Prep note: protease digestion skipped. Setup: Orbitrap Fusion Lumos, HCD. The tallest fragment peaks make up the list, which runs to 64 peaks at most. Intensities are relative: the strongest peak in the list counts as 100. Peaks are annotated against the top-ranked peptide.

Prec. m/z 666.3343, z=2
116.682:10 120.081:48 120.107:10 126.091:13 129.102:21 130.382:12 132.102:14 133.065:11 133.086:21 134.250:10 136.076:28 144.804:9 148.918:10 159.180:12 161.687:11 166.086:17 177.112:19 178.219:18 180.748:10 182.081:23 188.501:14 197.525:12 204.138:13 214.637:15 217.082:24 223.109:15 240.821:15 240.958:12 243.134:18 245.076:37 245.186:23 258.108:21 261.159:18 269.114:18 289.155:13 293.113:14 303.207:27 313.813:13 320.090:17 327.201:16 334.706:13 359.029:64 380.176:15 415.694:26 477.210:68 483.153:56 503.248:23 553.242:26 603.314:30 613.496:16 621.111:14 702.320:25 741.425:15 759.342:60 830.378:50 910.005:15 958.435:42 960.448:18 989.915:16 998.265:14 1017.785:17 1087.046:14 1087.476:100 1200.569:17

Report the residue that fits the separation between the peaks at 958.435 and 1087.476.
Gap of 129.041 observed, consistent with residue mass 129.043 for glutamate (E).

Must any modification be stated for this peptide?
Yes, it bears cyclisation to pyroglutamate on the N-terminus.

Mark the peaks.
  132.10 y1
  245.19 y2
  477.21 b4
  702.32 b6
  759.34 b7
  380.18 b7++
  830.38 b8
  415.69 b8++
  958.44 b9
  1087.48 b10
  1200.57 b11

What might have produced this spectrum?
[-17.0265]-QHLDPQGAQELL, 99%

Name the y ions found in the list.
y1 and y2.

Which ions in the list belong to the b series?
b4, b6, b7, b8, b9, b10 and b11.

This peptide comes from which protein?
Integrator complex subunit 4 (INTS4, Q96HW7), residues 625 to 636.

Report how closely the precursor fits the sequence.
The calculated value is m/z 666.3331, and the resulting error is +1.7 ppm.